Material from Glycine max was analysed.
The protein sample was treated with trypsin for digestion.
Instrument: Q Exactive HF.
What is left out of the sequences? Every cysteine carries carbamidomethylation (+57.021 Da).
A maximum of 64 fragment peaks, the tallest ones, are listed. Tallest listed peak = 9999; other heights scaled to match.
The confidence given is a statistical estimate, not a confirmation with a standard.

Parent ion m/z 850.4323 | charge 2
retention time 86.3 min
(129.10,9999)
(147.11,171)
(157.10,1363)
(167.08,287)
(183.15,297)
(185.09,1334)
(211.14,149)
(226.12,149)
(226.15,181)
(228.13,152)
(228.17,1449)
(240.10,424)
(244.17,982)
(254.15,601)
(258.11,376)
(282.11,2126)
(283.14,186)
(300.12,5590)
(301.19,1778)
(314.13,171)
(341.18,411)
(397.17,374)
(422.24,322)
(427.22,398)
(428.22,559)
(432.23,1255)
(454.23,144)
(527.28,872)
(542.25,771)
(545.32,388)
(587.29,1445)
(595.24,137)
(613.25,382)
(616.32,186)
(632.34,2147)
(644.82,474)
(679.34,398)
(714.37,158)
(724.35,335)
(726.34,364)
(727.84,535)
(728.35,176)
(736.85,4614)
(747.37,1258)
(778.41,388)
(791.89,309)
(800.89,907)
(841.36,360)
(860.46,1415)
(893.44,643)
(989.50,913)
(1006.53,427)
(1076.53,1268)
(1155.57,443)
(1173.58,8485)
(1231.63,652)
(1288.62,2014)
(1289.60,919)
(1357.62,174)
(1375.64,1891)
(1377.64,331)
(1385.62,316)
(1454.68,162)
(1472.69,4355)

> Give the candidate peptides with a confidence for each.
VKPSDPSELDSLMGPK [confident, 99%]

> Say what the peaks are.
* 129.10 = y1-H2O+
* 1173.58 = y11+
* 300.12 = int PSD
* 736.85 = y14++
* 1472.69 = y14+
* 632.34 = y6+
* 282.11 = int PSD-H2O
* 1375.64 = y13+
* 301.19 = y3+
* 228.17 = b2+
* 587.29 = y11++
* 860.46 = y8+
* 157.10 = int PS-CO
* 185.09 = int PS
* 1076.53 = y10+
* 747.37 = y7+
* 432.23 = y4+
* 244.17 = y2+
* 989.50 = y9+
* 800.89 = y15++
* 527.28 = b5+
* 542.25 = int PSELD
* 727.84 = y14-H2O++
* 427.22 = int PSEL
* 545.32 = y5+
* 613.25 = int PSDPSE
* 397.17 = int PSDP
* 791.89 = y15-H2O++
* 167.08 = int PS-H2O
* 226.15 = y2-H2O+
* 1357.62 = y13-H2O+
* 314.13 = int PSE
* 147.11 = y1+
* 1454.68 = y14-H2O+
* 211.14 = b2-NH3+